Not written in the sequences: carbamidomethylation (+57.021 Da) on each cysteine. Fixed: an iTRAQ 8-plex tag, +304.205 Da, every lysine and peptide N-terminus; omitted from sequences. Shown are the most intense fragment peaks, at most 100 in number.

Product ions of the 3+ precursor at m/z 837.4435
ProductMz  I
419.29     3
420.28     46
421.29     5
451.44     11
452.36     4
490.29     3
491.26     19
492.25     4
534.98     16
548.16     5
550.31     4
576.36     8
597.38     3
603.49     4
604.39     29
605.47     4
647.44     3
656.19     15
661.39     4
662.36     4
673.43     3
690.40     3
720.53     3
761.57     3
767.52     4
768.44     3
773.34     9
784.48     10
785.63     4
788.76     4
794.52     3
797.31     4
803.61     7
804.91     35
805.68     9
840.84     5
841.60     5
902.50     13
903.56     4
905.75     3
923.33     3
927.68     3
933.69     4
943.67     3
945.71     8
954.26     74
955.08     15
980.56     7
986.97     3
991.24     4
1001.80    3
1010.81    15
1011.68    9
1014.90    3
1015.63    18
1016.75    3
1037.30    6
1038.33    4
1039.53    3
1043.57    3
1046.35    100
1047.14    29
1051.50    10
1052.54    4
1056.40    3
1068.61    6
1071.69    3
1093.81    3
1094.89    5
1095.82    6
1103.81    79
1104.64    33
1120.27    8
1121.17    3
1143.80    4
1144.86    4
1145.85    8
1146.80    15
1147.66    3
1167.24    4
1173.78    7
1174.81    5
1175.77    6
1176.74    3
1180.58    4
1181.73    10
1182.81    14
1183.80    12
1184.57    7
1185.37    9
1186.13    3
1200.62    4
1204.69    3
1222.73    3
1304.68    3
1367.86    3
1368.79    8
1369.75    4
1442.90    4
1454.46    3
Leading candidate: DALPELQELEAGRQQQQPR
Chance of being right: 99%
Competing matches: none in contention
Modified residues: only the fixed ones; Molecular formula: C99[13C]7H176N33[15N]O36; Theoretical neutral mass: 2509.3192 Da; Mass error: -4.2 ppm; Cleavages seen: 7 of 18; Protein match: Similar to C21orf70 protein (Slx9, F7F4R7); Protein positions: 137-155; Measured neutral mass: 2509.309 Da
Ion assignments: 420.28 is b1 | 421.29 is b1 iso1 | 491.26 is b2 | 492.25 is b2 iso1 | 534.98 is y9(2+) | 576.36 is a3 | 604.39 is b3 | 605.47 is b3 iso1 | 656.19 is y11(2+) or y5 | 720.53 is y12(2+) | 784.48 is y6 or y13(2+) | 943.67 is b6 | 954.26 is y16(2+) | 980.56 is y8-NH3 | 1010.81 is y17(2+) | 1046.35 is y18(2+) | 1068.61 is y9 | 1071.69 is b7 | 1200.62 is b8 | 1442.90 is b10

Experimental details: This sample is of Rattus rattus origin. Sample conditions: material: INS-1E insulinoma cells; strain: INS-1E. Digest: trypsin. Mass spectrometer: LTQ Orbitrap Velos. Fragmentation method: CID. The fragment scans are low resolution (about ±0.5 m/z).